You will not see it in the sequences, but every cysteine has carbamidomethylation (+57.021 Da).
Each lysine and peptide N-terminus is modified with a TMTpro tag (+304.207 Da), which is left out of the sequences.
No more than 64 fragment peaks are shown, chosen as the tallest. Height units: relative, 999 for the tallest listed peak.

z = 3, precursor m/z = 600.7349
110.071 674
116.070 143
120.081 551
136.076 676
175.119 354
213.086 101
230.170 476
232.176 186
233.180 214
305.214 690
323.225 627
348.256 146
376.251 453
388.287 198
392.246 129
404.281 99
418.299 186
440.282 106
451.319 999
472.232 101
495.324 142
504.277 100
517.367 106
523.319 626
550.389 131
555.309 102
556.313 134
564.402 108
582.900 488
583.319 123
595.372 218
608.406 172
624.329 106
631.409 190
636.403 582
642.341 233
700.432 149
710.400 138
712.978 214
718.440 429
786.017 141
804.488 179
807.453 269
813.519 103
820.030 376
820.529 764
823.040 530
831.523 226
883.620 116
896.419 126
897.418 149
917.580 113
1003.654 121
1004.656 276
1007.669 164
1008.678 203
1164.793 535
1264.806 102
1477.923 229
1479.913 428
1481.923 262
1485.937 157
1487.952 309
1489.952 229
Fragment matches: {"y1": 451.32, "cleaved tag": 305.21, "b2": 523.32, "b3": 636.40, "Imm-F": 120.08, "y5": 1164.79, "y5^2+": 582.90, "b1": 376.25, "y7^2+": 712.98, "b5": 804.49, "a3": 608.41, "a1": 348.26, "a2": 495.32, "y2": 883.62, "b6": 917.58}
First choice: AFLPALKK
Reliability: 0.99
Mods: only the fixed ones; Elemental formula: C68[13C]21H149N13[15N]6O18; Theoretical neutral mass: 1799.1855 Da; Precursor mass error: -1.4 ppm; Matched intensity: 34%; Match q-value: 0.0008; Taxon: Homo sapiens; Measured neutral mass: 1799.183 Da; Residues whose order the peaks leave open: P4-A5

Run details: The sample was prepared from Homo sapiens. The proteins had been digested by trypsin. Tandem mass spectra were obtained on Orbitrap Exploris 480 by means of HCD fragmentation.